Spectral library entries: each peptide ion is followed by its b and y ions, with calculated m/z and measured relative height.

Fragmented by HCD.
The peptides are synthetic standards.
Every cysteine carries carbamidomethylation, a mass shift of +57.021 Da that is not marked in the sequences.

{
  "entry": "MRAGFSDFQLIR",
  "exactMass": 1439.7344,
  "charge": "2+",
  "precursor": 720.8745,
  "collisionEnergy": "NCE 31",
  "ms2": [[175.119, 799, "y(1)+"], [676.414, 999, "y(5)+"], [765.335, 999, "b(7)+"], [1040.462, 200, "b(9)+"], [1153.600, 599, "y(10)+"], [1266.630, 200, "b(11)+"]]
}

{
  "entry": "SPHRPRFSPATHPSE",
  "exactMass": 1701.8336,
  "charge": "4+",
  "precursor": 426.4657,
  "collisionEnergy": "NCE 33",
  "ms2": [[148.060, 270, "y(1)+"], [185.092, 549, "b(2)+"], [235.092, 270, "y(2)+"], [239.630, 50, "b(4)++"], [293.496, 100, "b(7)+++"], [322.151, 50, "b(3)+"], [322.507, 200, "b(8)+++"], [332.145, 719, "y(3)+"], [354.858, 30, "b(9)+++"], [366.207, 90, "b(6)++"], [369.674, 30, "y(7)++"], [439.741, 170, "b(7)++"], [457.906, 170, "b(12)+++"], [478.252, 50, "b(4)+"], [483.257, 999, "b(8)++"], [490.257, 70, "b(13)+++"], [506.924, 80, "y(13)+++"], [519.267, 80, "b(14)+++"], [531.783, 30, "b(9)++"], [539.274, 90, "y(14)+++"], [567.302, 290, "b(10)++"], [570.252, 130, "y(5)+"], [617.826, 789, "b(11)++"], [641.289, 70, "y(6)+"], [686.355, 500, "b(12)++"]]
}

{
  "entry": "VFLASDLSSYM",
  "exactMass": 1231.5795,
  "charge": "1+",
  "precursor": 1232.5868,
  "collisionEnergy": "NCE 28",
  "ms2": [[247.144, 490, "b(2)+"], [313.122, 130, "y(2)+"], [360.228, 699, "b(3)+"], [400.154, 50, "y(3)+"], [431.265, 390, "b(4)+"], [487.186, 70, "y(4)+"], [518.297, 150, "b(5)+"], [633.324, 999, "b(6)+"], [715.297, 20, "y(6)+"], [746.408, 599, "b(7)+"], [833.440, 160, "b(8)+"], [920.472, 60, "b(9)+"], [1083.536, 40, "b(10)+"]]
}

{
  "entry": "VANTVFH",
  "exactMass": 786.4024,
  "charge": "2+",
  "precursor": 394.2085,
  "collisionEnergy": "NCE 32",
  "ms2": [[156.077, 999, "y(1)+"], [171.113, 280, "b(2)+"], [252.134, 10, "y(4)++"], [303.145, 989, "y(2)+"], [386.203, 70, "b(4)+"], [402.214, 150, "y(3)+"], [503.261, 110, "y(4)+"], [617.304, 170, "y(5)+"], [688.341, 220, "y(6)+"]]
}

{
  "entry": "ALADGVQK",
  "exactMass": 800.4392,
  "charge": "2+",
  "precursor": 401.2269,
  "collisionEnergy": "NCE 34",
  "ms2": [[147.113, 220, "y(1)+"], [185.128, 500, "b(2)+"], [256.166, 20, "b(3)+"], [275.171, 390, "y(2)+"], [374.240, 60, "y(3)+"], [431.261, 390, "y(4)+"], [546.288, 290, "y(5)+"], [617.325, 999, "y(6)+"], [730.409, 70, "y(7)+"]]
}

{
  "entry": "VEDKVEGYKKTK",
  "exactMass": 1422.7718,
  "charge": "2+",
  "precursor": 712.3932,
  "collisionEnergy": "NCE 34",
  "ms2": [[147.113, 430, "y(1)+"], [229.118, 307, "b(2)+"], [248.160, 645, "y(2)+"], [344.145, 384, "b(3)+"], [376.255, 338, "y(3)+"], [472.240, 369, "b(4)+"], [504.350, 230, "y(4)+"], [540.824, 599, "y(9)++"], [571.309, 584, "b(5)+"], [588.817, 123, "b(10)++"], [598.338, 753, "y(10)++"], [639.340, 261, "b(11)++"], [662.859, 292, "y(11)++"], [667.414, 108, "y(5)+"], [700.351, 277, "b(6)+"], [724.435, 522, "y(6)+"], [853.478, 999, "y(7)+"], [920.436, 154, "b(8)+"], [952.546, 661, "y(8)+"], [1048.531, 215, "b(9)+"], [1080.641, 154, "y(9)+"], [1176.626, 246, "b(10)+"], [1195.668, 307, "y(10)+"], [1277.674, 169, "b(11)+"]]
}

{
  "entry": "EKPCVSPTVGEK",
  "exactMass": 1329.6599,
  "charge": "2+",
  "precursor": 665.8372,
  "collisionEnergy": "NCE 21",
  "ms2": [[147.113, 10, "y(1)+"], [258.145, 50, "b(2)+"], [333.177, 10, "y(3)+"], [537.268, 999, "y(10)++"], [601.316, 60, "y(11)++"], [614.297, 40, "b(5)+"], [630.346, 20, "y(6)+"], [717.378, 70, "y(7)+"], [816.446, 10, "y(8)+"], [976.477, 20, "y(9)+"], [1073.530, 649, "y(10)+"], [1184.562, 10, "b(11)+"]]
}

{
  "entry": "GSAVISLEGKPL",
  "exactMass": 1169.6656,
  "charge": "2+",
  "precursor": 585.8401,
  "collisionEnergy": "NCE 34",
  "ms2": [[145.061, 40, "b(2)+"], [216.098, 460, "b(3)+"], [229.155, 999, "y(2)+"], [315.166, 919, "b(4)+"], [357.250, 70, "y(3)+"], [414.271, 160, "y(4)+"], [428.250, 150, "b(5)+"], [515.282, 190, "b(6)+"], [543.314, 100, "y(5)+"], [628.366, 120, "b(7)+"], [656.398, 70, "y(6)+"], [743.430, 250, "y(7)+"], [856.514, 170, "y(8)+"], [955.582, 30, "y(9)+"]]
}

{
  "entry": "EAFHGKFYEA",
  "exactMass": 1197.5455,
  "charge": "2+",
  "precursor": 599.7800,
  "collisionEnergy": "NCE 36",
  "ms2": [[201.087, 999, "b(2)+"], [219.098, 60, "y(2)+"], [348.155, 20, "b(3)+"], [409.203, 20, "b(7)++"], [426.206, 230, "y(7)++"], [485.214, 130, "b(4)+"], [490.735, 40, "b(8)++"], [499.740, 50, "y(8)++"], [529.229, 20, "y(4)+"], [535.259, 20, "y(9)++"], [542.236, 150, "b(5)+"], [555.256, 40, "b(9)++"], [657.324, 40, "y(5)+"], [670.331, 160, "b(6)+"], [714.346, 180, "y(6)+"], [817.399, 110, "b(7)+"], [851.405, 190, "y(7)+"], [980.462, 60, "b(8)+"], [998.473, 20, "y(8)+"], [1109.505, 20, "b(9)+"]]
}

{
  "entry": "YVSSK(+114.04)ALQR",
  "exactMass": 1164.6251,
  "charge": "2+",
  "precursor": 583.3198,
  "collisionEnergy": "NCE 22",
  "ms2": [[175.119, 120, "y(1)+"], [263.139, 519, "b(2)+"], [303.178, 130, "y(2)+"], [350.171, 110, "b(3)+"], [365.222, 10, "y(5)++"], [408.738, 40, "y(6)++"], [416.262, 90, "y(3)+"], [437.203, 20, "b(4)+"], [452.254, 899, "y(7)++"], [487.299, 190, "y(4)+"], [501.788, 130, "y(8)++"], [679.341, 70, "b(5)+"], [729.437, 80, "y(5)+"], [750.378, 60, "b(6)+"], [816.469, 150, "y(6)+"], [863.462, 70, "b(7)+"], [903.501, 999, "y(7)+"], [991.521, 80, "b(8)+"], [1002.569, 20, "y(8)+"]]
}

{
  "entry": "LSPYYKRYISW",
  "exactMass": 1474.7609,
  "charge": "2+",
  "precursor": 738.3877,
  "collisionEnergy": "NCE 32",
  "ms2": [[201.123, 110, "b(2)+"], [205.097, 130, "y(1)+"], [292.129, 220, "y(2)+"], [508.272, 30, "y(7)++"], [536.285, 180, "b(8)++"], [589.803, 140, "y(8)++"], [636.343, 10, "b(10)++"], [638.330, 999, "y(9)++"], [681.846, 300, "y(10)++"], [724.378, 160, "y(5)+"], [852.473, 200, "y(6)+"], [908.499, 20, "b(7)+"], [1015.536, 470, "y(7)+"], [1071.562, 70, "b(8)+"], [1178.599, 290, "y(8)+"], [1184.646, 30, "b(9)+"], [1271.678, 10, "b(10)+"], [1275.652, 330, "y(9)+"], [1362.684, 30, "y(10)+"]]
}

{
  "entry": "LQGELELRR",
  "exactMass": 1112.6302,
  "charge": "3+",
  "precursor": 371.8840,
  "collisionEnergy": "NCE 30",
  "ms2": [[175.119, 190, "y(1)+"], [222.656, 150, "y(3)++"], [242.150, 50, "b(2)+"], [287.177, 40, "y(4)++"], [343.719, 200, "y(5)++"], [408.240, 50, "y(6)++"], [436.751, 999, "y(7)++"], [444.304, 40, "y(3)+"], [500.780, 450, "y(8)++"], [573.347, 30, "y(4)+"], [686.431, 20, "y(5)+"]]
}